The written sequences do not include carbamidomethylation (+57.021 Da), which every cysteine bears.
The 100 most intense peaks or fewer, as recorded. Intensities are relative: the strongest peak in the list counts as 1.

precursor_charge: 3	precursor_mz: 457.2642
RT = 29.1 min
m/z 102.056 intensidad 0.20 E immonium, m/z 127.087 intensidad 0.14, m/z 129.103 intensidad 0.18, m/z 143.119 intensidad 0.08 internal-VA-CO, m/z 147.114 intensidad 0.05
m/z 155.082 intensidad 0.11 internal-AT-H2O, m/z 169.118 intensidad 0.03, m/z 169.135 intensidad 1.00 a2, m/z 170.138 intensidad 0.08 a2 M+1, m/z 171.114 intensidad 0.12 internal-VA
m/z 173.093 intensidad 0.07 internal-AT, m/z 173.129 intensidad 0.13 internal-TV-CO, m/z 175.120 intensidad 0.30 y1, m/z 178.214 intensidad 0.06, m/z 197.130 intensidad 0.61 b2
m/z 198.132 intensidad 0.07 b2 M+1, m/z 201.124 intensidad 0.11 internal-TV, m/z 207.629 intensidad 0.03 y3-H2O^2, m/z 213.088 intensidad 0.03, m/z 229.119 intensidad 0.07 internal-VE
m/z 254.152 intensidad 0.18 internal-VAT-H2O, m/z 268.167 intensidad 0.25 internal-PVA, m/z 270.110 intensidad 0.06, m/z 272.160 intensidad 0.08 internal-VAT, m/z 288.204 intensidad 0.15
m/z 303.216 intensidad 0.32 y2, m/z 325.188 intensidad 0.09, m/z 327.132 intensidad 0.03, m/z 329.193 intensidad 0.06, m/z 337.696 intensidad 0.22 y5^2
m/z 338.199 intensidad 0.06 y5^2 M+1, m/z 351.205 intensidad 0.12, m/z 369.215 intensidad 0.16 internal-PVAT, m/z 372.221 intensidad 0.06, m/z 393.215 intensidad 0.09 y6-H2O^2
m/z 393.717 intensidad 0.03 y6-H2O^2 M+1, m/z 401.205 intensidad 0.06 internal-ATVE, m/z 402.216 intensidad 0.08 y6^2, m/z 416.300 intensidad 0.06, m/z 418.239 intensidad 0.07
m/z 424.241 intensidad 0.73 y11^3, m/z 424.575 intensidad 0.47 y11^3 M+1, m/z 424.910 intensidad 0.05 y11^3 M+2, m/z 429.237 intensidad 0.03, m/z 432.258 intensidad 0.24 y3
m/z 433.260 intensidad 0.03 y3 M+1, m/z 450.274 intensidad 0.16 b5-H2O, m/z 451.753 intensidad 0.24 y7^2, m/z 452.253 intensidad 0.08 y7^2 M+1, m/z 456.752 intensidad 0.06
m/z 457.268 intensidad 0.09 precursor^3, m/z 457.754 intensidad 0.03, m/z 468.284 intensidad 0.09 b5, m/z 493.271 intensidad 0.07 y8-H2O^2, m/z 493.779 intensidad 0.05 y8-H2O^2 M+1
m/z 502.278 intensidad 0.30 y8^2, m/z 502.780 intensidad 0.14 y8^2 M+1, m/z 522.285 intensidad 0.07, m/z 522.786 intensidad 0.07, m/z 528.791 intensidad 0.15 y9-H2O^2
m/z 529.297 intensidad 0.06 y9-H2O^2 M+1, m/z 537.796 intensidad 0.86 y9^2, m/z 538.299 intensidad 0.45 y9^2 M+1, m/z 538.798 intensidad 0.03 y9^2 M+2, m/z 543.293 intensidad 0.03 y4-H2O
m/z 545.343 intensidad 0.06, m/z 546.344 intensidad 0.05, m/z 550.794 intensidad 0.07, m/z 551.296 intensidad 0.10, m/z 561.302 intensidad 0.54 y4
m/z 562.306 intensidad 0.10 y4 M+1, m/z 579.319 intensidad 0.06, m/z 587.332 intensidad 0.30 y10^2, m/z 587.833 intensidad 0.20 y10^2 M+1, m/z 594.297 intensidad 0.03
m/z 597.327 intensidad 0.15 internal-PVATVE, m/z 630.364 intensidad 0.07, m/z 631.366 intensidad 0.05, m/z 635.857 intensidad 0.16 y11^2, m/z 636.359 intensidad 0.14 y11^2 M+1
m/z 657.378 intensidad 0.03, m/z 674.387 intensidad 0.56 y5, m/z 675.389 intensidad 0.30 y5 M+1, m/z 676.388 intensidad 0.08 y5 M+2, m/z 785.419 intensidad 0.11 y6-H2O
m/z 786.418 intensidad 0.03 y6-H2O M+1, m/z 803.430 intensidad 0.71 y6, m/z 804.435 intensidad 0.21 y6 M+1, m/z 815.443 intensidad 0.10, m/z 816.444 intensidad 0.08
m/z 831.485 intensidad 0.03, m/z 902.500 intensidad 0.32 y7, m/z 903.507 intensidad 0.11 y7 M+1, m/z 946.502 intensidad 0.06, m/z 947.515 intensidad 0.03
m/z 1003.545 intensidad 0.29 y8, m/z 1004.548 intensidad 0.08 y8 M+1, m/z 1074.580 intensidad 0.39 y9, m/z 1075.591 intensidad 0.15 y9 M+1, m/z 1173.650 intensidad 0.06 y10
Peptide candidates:
#1 VPVATVELEEKR (0.99)
Monoisotopic mass: 1368.7613 Da | Precursor error: +6.9 ppm | Matched intensity: 86% | Observed mass: 1368.771 Da | Residues the ladder does not order: none

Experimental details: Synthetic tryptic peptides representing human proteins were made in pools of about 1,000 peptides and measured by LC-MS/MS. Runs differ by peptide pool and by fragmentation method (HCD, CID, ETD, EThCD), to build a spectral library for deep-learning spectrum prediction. Conditions of this sample: run type: standard; material: synthetic tryptic peptide pool. Fragmentation: HCD; instrument: Orbitrap Fusion ETD. The sample consists of synthetic peptides.